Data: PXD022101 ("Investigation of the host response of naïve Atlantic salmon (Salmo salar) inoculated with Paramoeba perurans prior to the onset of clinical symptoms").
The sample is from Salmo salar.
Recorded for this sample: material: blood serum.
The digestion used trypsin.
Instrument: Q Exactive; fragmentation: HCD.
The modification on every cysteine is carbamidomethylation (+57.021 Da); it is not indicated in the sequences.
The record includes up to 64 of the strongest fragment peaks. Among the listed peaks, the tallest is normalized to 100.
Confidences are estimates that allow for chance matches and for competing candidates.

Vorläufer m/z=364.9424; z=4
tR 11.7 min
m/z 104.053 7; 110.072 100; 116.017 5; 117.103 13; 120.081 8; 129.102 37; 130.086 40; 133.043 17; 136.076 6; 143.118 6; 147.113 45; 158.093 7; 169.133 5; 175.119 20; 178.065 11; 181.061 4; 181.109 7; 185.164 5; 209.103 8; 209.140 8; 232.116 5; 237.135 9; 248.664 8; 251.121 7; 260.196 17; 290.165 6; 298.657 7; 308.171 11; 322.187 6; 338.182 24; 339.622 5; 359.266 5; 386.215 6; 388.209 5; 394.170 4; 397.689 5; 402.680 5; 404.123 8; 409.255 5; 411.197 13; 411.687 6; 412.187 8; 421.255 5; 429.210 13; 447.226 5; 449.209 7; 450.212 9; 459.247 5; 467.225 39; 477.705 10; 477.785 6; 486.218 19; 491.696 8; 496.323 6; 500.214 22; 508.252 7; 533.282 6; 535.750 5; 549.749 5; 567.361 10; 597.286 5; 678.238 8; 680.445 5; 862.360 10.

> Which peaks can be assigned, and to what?
110.072 (immonium H), 129.102 (y1-H2O), 130.086 (y1-NH3), 133.043 (immonium C(cam)), 147.113 (y1), 248.664 (y4²⁺), 260.196 (y2), 308.171 (internal AHV), 322.187 (internal HIA), 359.266 (y3), 388.209 (internal HHI), 404.123 (internal CQD), 409.255 (y7²⁺), 421.255 (internal IAHV), 459.247 (internal HHIA), 477.785 (y8²⁺), 496.323 (y4), 549.749 (b9²⁺), 567.361 (y5), 680.445 (y6)

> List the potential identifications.
1) VCQDHHIAHVIK [almost certain, 99%]

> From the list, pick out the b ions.
b9.